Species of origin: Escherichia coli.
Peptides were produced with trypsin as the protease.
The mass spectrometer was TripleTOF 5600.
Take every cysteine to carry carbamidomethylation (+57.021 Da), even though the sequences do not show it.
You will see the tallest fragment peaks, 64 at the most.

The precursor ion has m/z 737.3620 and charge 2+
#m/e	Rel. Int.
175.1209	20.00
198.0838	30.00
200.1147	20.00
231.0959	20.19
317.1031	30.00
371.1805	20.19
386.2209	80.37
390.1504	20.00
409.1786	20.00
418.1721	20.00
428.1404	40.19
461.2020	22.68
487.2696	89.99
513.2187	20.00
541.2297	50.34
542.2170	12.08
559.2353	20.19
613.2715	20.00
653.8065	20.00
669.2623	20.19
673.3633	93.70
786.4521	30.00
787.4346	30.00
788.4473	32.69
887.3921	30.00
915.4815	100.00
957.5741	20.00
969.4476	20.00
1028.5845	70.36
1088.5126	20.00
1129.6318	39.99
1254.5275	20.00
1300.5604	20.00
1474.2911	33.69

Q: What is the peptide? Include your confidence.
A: DDNTIEISVTPNR - 99%

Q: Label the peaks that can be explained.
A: 175.1209 [y1]; 317.1031 [a3]; 386.2209 [y3]; 428.1404 [b4-H2O]; 487.2696 [y4]; 541.2297 [b5-H2O]; 542.2170 [b5-NH3]; 559.2353 [b5]; 673.3633 [y6]; 786.4521 [y7]; 915.4815 [y8]; 969.4476 [b9-H2O]; 1028.5845 [y9]; 1088.5126 [b10]; 1129.6318 [y10]

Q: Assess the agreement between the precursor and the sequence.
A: Theoretical m/z 737.3626; mass error -0.9 ppm.

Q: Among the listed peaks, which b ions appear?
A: b5 and b10.

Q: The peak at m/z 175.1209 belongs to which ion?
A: m/z 175.1209, ion y1, the last residue (R), charge 1+.

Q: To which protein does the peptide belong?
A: Phenylalanine--tRNA ligase beta subunit (pheT, Q8XE32), residues 154 to 166.